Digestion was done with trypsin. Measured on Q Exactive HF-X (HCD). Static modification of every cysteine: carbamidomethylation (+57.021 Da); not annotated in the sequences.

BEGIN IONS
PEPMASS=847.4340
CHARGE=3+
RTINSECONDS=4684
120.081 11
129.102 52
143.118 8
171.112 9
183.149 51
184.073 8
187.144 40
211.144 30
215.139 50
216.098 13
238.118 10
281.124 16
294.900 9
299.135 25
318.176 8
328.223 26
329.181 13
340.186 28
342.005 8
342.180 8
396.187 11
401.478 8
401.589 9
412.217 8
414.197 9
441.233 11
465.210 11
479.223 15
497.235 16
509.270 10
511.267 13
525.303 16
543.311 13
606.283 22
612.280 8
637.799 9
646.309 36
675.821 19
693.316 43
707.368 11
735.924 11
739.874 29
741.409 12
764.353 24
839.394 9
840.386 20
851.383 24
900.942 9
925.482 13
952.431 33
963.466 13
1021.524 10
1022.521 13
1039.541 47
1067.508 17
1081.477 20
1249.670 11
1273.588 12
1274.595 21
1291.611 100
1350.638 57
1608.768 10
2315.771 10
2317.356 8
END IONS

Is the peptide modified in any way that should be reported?
No, there is none to report.

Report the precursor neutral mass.
The calculation (m/z − 1.00728) × 3 returns 2539.280 Da.

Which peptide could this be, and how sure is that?
TILSQPTPSNPLPLETSASSSNNGK 0.99

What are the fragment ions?
1291.611 (y13), 129.102 (y1-H2O), 183.149 (internal PL-CO), 215.139 (b2), 1039.541 (b10), 693.316 (y7), 187.144 (a2), 646.309 (y13²⁺), 952.431 (y10), 211.144 (internal PL), 340.186 (internal PLE), 328.223 (b3), 299.135 (internal PSN), 851.383 (y9), 764.353 (y8), 606.283 (y6), 1081.477 (y11), 497.235 (internal PTPSN), 525.303 (b5-H2O), 281.124 (internal PSN-H2O), 329.181 (internal LSQ), 216.098 (internal SQ), 543.311 (b5), 1022.521 (b10-NH3), 1273.588 (y13-H2O), 741.409 (b7), 441.233 (internal PLET), 396.187 (internal PSNP), 1249.670 (b12), 1021.524 (b10-H2O), 509.270 (internal PSNPL), 637.799 (y13-NH3²⁺), 414.197 (internal SQPT), 412.217 (internal SNPL), 318.176 (y3)

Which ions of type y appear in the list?
y3, y6, y7, y8, y9, y10, y11 and y13.